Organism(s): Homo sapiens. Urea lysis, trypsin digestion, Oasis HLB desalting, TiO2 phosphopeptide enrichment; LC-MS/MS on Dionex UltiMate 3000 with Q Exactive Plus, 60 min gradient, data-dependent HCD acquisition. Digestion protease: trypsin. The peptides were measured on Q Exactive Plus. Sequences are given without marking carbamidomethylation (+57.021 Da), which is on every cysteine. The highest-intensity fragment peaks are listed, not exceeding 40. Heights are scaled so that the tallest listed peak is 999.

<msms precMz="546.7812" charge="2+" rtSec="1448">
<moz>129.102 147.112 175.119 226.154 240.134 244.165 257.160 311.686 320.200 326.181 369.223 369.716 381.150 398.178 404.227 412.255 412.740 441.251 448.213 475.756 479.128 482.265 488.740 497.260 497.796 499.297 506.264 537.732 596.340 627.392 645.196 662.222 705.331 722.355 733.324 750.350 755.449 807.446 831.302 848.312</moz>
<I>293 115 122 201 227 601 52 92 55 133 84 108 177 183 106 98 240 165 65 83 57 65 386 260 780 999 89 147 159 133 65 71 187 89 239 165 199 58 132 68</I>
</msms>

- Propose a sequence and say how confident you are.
  LGS[Phospho]QKPVQR [almost certain, 99%]

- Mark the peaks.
  m/z 175.119: y1
m/z 499.297: y4
m/z 627.392: y5
m/z 755.449: y6
m/z 482.265: y4-NH3
m/z 369.716: y6-NH3++
m/z 412.740: y7-H3PO4++
m/z 441.251: y8-H3PO4++
m/z 240.134: b3-H3PO4
m/z 497.796: precursor-H3PO4++
m/z 226.154: internal KP
m/z 257.160: internal QK

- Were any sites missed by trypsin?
  None.

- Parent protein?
  Tonsoku-like protein (TONSL, Q96HA7), residues 271 to 279.